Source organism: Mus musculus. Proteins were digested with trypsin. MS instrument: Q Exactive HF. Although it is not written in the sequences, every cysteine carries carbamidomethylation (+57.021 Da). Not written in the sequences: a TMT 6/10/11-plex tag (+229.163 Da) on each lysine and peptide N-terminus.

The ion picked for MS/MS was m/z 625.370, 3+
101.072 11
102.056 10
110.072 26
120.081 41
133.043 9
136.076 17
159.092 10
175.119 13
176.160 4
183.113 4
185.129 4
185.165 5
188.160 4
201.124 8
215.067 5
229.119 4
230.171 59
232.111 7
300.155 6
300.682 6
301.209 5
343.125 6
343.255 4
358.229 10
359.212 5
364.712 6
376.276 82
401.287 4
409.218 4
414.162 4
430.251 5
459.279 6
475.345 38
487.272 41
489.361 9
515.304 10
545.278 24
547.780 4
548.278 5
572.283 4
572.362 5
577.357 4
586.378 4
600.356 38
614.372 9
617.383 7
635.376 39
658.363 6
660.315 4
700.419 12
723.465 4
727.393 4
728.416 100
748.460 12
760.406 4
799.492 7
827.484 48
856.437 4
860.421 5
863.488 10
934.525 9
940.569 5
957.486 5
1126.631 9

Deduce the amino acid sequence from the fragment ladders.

Precursor m/z = 625.370, charge = 3+, neutral mass = 1873.088 Da.

Stepping through the y ions from the C-terminus, beginning from water plus a proton (19.018):
y1 376.276: +357.258 = K(+229.16)
y2 475.345: +99.069 = V
y3 635.376: +160.031 = C(+57.02)
y4 748.460: +113.084 = L/I
y5 863.488: +115.028 = D
y6 934.525: +71.037 = A
Step from the last y ion to MH+: 939.57 = a stretch of undetermined residues

b ladder, starting at 1.007 for a proton, read from the N-terminus:
b1 358.229: +357.222 = Q with the terminal +229.16
b2 487.272: +129.043 = E
b3 600.356: +113.084 = L/I
b4 728.416: +128.060 = Q
b5 827.484: +99.068 = V
b6 940.569: +113.085 = L/I
b ion 1126.631: +186.062 = tentatively W, or A + D, or E + G, order unknown

Record: peptide QELQVIADLCVK, matched; mass 1873.075 Da, calculated. Note that the steps do not separate L from I.

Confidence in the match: 0.99
Annotation:
m/z 376.276: y1
m/z 475.345: y2
m/z 635.376: y3
m/z 748.460: y4
m/z 863.488: y5
m/z 934.525: y6
m/z 358.229: b1
m/z 487.272: b2
m/z 600.356: b3
m/z 728.416: b4
m/z 827.484: b5
m/z 940.569: b6
m/z 1126.631: b8
m/z 515.304: y7-H2O 2+
m/z 459.279: a2
m/z 572.362: a3
m/z 700.419: a4
m/z 799.492: a5
m/z 185.129: internal IA
m/z 201.124: internal DL-CO
m/z 229.119: internal DL
m/z 300.155: internal IAD
m/z 101.072: immonium Q
m/z 102.056: immonium E
m/z 133.043: immonium C(cam)
m/z 230.171: intact tag